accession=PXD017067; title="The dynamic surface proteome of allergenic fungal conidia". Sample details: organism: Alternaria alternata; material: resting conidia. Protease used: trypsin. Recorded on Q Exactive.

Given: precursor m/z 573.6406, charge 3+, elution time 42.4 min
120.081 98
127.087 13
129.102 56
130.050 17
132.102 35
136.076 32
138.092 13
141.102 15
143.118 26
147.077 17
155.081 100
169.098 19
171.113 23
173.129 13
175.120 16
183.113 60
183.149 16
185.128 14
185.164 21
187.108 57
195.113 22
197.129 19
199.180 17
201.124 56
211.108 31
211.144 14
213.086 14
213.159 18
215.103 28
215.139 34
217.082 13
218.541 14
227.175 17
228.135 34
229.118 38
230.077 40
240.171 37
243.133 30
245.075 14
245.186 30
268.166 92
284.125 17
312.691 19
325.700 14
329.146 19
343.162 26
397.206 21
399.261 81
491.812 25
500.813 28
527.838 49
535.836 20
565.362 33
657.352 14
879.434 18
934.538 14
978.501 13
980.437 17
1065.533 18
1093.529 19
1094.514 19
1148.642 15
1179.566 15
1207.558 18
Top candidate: LNDVEDVERHLPGLL - 0.99
Modifications: none
Elemental formula: C75H123N21O25
Monoisotopic mass: 1717.8999 Da
Mass error: +0.0 ppm
Backbone bonds with an ion: 6 of 14
Measured neutral mass: 1717.900 Da
Termini: one end was not made by the enzyme
Stretches of unproven order: L1-N2, V4-E5, D6-L11, P12-G13
Assigned peaks: 132.102 y1+, 245.186 y2+, 399.261 y4+, 1148.642 y10+, 228.135 b2+, 343.162 b3+, 227.175 y2-H2O+, 211.108 b2-NH3+